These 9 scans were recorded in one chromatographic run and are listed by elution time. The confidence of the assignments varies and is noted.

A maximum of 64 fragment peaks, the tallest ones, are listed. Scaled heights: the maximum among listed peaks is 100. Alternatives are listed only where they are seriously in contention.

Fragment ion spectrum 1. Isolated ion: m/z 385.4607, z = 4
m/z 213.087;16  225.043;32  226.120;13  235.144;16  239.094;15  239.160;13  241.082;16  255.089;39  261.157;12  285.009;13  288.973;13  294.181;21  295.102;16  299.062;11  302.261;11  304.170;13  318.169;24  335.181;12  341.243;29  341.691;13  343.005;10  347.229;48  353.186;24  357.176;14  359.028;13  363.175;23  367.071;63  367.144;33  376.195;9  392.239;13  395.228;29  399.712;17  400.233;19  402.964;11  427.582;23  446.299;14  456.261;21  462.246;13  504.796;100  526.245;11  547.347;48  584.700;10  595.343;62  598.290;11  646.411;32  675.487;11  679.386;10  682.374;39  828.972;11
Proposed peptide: EESGKPGAHVTVK[Lactyl]K [60%]; else EESGKPGAHVTVKK[Lactyl] [15%]
Precursor neutral mass: 1537.814 Da
Fragment annotation (best match): {"504.796": "y9++", "347.229": "y2", "547.347": "y4", "646.411": "y5", "363.175": "internal PGAH", "427.582": "y12+++", "241.082": "b2-H2O", "446.299": "y3", "392.239": "y6++", "462.246": "internal PGAHV", "226.120": "internal PGA"}

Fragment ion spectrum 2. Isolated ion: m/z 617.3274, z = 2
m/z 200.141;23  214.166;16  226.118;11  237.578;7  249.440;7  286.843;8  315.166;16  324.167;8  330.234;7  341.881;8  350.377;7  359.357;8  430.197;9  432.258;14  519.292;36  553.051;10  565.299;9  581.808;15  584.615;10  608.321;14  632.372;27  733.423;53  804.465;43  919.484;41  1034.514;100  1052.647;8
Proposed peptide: AKDDATLSGK[Lactyl]R [85%]
Molecular formula: C50H88N16O20 | Calculated mass: 1232.6361 Da | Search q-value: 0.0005 | Precursor neutral mass: 1232.640 Da
Fragment annotation: {"1034.514": "y9", "733.423": "y6", "804.465": "y7", "919.484": "y8", "519.292": "y4", "632.372": "y5", "200.141": "b2", "315.166": "b3", "581.808": "y10++", "608.321": "parent-H2O++", "432.258": "y3", "430.197": "b4"}

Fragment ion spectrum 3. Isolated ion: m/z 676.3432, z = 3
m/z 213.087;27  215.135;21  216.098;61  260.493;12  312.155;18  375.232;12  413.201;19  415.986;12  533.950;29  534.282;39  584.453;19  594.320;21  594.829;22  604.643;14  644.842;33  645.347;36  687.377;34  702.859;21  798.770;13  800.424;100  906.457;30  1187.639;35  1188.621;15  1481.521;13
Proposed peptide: SQPDPVDTPTSSKPQSK[Lactyl]R [35%]
Precursor neutral mass: 2026.008 Da
Fragment annotation: {"800.424": "y14++", "216.098": "b2", "645.347": "y11++ isotope", "1187.639": "y10", "687.377": "y5", "644.842": "y11++", "906.457": "y16++", "213.087": "internal PD", "594.320": "y10++", "413.201": "internal PVDT", "312.155": "internal DPV", "604.643": "y16+++", "375.232": "y2"}

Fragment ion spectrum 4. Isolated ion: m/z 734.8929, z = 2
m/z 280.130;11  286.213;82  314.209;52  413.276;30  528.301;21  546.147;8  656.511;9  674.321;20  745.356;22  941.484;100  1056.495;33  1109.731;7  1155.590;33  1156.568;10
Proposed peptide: K[Lactyl]LVDPVAGSGGPGSR [40%]
Precursor neutral mass: 1467.771 Da
Fragment annotation: {"941.484": "y11", "286.213": "a2", "314.209": "b2", "1056.495": "y12", "1155.590": "y13", "413.276": "b3", "745.356": "y9", "528.301": "b4", "674.321": "y8"}

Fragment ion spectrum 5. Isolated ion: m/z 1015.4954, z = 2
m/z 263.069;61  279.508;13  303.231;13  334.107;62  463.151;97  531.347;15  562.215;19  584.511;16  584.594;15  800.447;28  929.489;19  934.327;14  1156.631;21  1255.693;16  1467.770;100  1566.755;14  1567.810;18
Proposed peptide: M[Oxidation]DAEVPDVNIEGPDAK[Lactyl]LK selected as M+1 [75%]
Precursor neutral mass: 2028.976 Da (M+1 peak)
Fragment annotation: {"1467.770": "y13", "463.151": "b4", "334.107": "b3", "263.069": "b2", "800.447": "y7", "1156.631": "y10", "562.215": "b5", "929.489": "y8", "1255.693": "y11", "531.347": "y4"}

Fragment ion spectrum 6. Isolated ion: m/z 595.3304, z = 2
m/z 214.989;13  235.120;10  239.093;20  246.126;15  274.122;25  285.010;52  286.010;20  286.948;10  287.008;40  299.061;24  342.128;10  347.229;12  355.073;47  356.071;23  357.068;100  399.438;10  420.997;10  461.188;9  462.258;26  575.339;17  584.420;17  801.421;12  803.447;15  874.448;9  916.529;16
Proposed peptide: IC[Carbamidomethyl]LDILK[Lactyl]DK [70%]
Precursor neutral mass: 1188.646 Da
Fragment annotation: {"462.258": "y3", "274.122": "b2", "575.339": "y4", "916.529": "y7", "803.447": "y6", "246.126": "a2"}

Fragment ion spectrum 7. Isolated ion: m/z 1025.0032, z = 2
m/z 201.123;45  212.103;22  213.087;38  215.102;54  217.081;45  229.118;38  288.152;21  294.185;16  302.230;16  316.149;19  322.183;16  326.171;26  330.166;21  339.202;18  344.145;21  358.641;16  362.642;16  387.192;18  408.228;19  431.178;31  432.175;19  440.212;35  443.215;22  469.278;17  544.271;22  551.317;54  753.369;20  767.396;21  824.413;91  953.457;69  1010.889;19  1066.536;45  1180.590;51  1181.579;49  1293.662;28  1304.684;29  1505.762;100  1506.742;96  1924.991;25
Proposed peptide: VDIDTPDINIEGSEGK[Lactyl]FK [90%]
Molecular formula: C89H141N21O34 | Calculated mass: 2047.9950 Da | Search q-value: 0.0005 | Precursor neutral mass: 2047.992 Da
Fragment annotation: {"1505.762": "y13", "824.413": "y7", "953.457": "y8", "551.317": "y4", "215.102": "b2", "1180.590": "y10", "201.123": "internal DI-CO", "1066.536": "y9", "217.081": "internal DT", "213.087": "internal PD", "229.118": "internal DI", "440.212": "internal PDIN", "1293.662": "y11", "326.171": "internal PDI", "443.215": "b4", "544.271": "b5", "344.145": "internal DID", "330.166": "internal IDT", "767.396": "y6", "753.369": "y13++", "294.185": "y2"}

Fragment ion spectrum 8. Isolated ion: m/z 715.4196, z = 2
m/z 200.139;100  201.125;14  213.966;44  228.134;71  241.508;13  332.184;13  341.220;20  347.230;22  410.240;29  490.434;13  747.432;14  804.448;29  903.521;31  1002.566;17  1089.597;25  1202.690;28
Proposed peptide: NILSVVGTDALK[Lactyl]K [85%]
Molecular formula: C63H112N16O21 | Calculated mass: 1428.8188 Da | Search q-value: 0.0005 | Precursor neutral mass: 1428.825 Da
Fragment annotation: {"200.139": "a2", "228.134": "b2", "903.521": "y8", "410.240": "b4-H2O", "804.448": "y7", "1202.690": "y11", "1089.597": "y10", "347.230": "y2", "341.220": "b3", "1002.566": "y9", "747.432": "y6", "201.125": "internal LS"}

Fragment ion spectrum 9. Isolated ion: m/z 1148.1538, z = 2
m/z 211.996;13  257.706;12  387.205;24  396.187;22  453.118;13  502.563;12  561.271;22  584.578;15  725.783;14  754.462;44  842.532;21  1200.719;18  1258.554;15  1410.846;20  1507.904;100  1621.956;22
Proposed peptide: SSPAAFINPPIGTVTPALK[Lactyl]LTK [35%]
Precursor neutral mass: 2294.293 Da
Fragment annotation: {"1507.904": "y14", "754.462": "y14++", "387.205": "internal PAAF", "1621.956": "y15", "561.271": "b6", "396.187": "b5-H2O", "842.532": "y7", "1410.846": "y13", "1200.719": "y11"}

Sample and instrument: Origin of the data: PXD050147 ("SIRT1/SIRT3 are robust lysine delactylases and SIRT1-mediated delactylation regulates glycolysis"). Species sampled: Homo sapiens. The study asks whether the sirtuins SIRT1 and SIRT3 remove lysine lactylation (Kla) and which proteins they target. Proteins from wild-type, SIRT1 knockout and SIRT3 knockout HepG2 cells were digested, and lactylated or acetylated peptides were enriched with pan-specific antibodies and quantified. Experimental condition: strain: HepG2; material: cells; health: hepatoblastoma; genotype: wild type; extract: lysine lactylation peptide enrichment (pan anti-Kla). The digesting enzyme was trypsin. These are HCD spectra acquired on Q Exactive HF.